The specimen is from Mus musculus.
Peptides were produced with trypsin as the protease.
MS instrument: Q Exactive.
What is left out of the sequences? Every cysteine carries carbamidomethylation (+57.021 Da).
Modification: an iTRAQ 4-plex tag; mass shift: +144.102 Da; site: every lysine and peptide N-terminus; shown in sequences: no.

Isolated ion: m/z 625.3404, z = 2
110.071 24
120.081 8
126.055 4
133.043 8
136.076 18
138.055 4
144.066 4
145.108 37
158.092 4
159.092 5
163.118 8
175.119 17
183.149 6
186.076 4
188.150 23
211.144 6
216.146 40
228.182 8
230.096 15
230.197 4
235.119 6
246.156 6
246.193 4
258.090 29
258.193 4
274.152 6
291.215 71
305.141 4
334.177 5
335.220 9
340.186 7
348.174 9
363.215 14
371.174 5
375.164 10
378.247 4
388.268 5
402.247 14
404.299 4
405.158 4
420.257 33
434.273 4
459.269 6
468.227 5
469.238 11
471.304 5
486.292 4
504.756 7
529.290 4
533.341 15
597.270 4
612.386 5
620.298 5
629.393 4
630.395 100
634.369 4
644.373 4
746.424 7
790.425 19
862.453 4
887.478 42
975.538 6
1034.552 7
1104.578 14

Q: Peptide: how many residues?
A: The peptide is 8 residues long.

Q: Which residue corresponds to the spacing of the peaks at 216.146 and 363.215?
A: Here the gap is 147.069, a match for phenylalanine (F) with its residue mass of 147.068.

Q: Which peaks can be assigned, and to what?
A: 630.395 y(4), 291.215 y(1), 887.478 y(6), 216.146 b(1), 145.108 cleaved tag, 420.257 y(2), 258.090 int. PC, 188.150 a(1), 790.425 y(5), 230.096 int. PC-28, 533.341 y(3), 402.247 y(2)-18, 363.215 b(2), 335.220 a(2), 120.081 immonium F, 133.043 immonium C(cam), 1034.552 y(7), 340.186 int. PLE, 211.144 int. PL, 183.149 int. PL-28, 620.298 b(4), 371.174 int. CPL, 468.227 int. PCPL, 612.386 y(4)-18, 597.270 int. PCPLE, 405.158 int. FPC

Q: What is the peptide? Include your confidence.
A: AFPCPLEK
Probability: 90%
Other candidates: none in contention

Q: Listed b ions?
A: b1, b2 and b4.

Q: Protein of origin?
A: Actin-related protein T2 (Actrt2, Q9D9L5), residues 203 to 210.

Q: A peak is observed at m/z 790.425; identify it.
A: Ion y(5) is the peak at m/z 790.425: the last 5 residues (CPLEK), charge 1+.

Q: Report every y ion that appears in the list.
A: y1, y2, y3, y4, y5, y6 and y7.